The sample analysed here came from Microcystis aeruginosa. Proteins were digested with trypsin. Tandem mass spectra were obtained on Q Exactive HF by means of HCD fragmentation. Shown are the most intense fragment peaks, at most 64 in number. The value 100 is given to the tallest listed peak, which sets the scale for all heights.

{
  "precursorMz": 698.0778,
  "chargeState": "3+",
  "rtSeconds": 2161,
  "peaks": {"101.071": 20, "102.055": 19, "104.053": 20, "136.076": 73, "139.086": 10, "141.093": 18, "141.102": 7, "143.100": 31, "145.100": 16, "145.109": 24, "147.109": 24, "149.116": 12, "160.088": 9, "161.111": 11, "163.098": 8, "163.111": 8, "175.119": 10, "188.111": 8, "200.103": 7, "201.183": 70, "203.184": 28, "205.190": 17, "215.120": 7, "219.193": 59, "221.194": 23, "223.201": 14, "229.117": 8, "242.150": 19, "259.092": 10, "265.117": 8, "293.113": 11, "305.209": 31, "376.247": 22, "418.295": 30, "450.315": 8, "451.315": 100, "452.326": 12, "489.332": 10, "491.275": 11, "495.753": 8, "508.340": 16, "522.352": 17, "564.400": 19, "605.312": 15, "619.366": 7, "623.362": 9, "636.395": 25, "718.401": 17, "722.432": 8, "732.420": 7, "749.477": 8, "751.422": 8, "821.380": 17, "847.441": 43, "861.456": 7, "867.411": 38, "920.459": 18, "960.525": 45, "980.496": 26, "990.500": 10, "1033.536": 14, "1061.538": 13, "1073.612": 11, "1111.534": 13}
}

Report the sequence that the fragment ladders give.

For precursor m/z 698.0778 and charge 3+: neutral mass 2091.212 Da.

The y ladder begins at 19.018 (water plus a proton) and is read from the C-terminus:
y1 451.315: +432.297 = K(+304.21)
y2 522.352: +71.037 = A
y3 636.395: +114.043 = N
y4 749.477: +113.082 = L/I
Intact peptide (MH+) less the final y ion: 1342.74 = a gap that this step does not resolve

Stepping through the b ions from the N-terminus, beginning from a proton (1.007):
b1 418.295: +417.288 = L/I with the terminal +304.21
b2 489.332: +71.037 = A
b4 718.401: +229.069 = possibly D + N
b5 847.441: +129.040 = E
b6 960.525: +113.084 = L/I
b7 1073.612: +113.087 = L/I

From b 1073.612, y 749.477 and the neutral mass: 270.14 = possibly N + R

What the steps support is [+304.2054]-LA<gap 229.069>ELL<gap 270.14>LNAK[+304.2054]; they leave the rest open. L stands for leucine or isoleucine, which have the same mass.

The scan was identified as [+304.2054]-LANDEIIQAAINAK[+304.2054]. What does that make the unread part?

The gap of 229.069 is ND, calculated 229.070.
The gap of 270.14 is QAA, calculated 270.133.
Its calculated mass is 2091.215 Da, and the precursor gives 2091.212.

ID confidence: 0.99
Annotation: 101.071 = imm Q; 102.055 = imm E; 305.209 = intact tag; 418.295 = b(1); 451.315 = y(1); 489.332 = b(2); 522.352 = y(2); 619.366 = y(3)-NH3; 636.395 = y(3); 718.401 = b(4); 749.477 = y(4); 847.441 = b(5); 960.525 = b(6); 1073.612 = b(7)